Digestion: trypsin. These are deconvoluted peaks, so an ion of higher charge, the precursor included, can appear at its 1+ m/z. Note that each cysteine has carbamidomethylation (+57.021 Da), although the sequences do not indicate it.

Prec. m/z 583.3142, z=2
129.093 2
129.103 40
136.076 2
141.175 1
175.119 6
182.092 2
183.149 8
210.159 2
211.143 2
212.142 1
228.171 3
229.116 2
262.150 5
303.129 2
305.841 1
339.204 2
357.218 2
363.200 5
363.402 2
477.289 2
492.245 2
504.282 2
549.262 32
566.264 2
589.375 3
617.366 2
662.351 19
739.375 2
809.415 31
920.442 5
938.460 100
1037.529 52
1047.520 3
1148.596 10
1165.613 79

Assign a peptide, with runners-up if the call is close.
KVEFSADTLR, probability 99%

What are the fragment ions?
938.460 is y8 | 1037.529 is y9 | 809.415 is y7 | 662.351 is b6 | 175.119 is y1 | 920.442 is y8-H2O | 228.171 is b2 | 339.204 is b3-H2O | 504.282 is b4 | 210.159 is b2-H2O | 211.143 is b2-NH3 | 357.218 is b3